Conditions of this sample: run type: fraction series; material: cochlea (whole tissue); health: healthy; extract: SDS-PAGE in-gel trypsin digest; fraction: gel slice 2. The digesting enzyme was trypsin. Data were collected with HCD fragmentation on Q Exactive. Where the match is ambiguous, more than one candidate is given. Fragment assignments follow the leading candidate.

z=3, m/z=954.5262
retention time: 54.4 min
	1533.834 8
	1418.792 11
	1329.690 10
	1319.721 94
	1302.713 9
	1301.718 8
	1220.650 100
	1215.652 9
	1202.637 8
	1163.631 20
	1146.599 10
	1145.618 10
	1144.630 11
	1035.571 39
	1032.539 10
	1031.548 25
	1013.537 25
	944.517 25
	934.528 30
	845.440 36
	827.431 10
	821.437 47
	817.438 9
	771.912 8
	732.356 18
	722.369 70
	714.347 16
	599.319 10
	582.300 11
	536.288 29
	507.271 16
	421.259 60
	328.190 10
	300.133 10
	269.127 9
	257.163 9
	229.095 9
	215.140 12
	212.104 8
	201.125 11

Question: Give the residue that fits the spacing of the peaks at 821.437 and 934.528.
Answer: It works out to 113.091, which fits leucine or isoleucine (L/I) (residue mass 113.084).

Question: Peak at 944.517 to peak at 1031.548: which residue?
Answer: Measured gap 87.031 versus residue mass 87.032: a match to serine (S).

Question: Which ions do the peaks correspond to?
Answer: 201.13 is internal SI; 215.14 is internal TI; 229.10 is internal NN; 257.16 is b2; 300.13 is internal ANN; 421.26 is y3; 507.27 is b10-H2O++; 536.29 is y4; 714.35 is b7-H2O; 722.37 is y5; 732.36 is b7; 771.91 is b15++; 821.44 is y6; 827.43 is b8-H2O; 845.44 is b8; 934.53 is y7; 944.52 is b9; 1013.54 is b10-H2O; 1031.55 is b10; 1035.57 is y8; 1144.63 is b11; 1145.62 is y9-H2O; 1146.60 is y9-NH3; 1163.63 is y9; 1202.64 is y10-H2O; 1220.65 is y10; 1301.72 is y11-H2O; 1302.71 is y11-H2O iso1; 1319.72 is y11; 1418.79 is y12

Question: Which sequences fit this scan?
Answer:
1. KQDATSTIVSIANNVVGQTLVWDFVR - confident

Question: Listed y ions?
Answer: y3, y4, y5, y6, y7, y8, y9, y10, y11 and y12.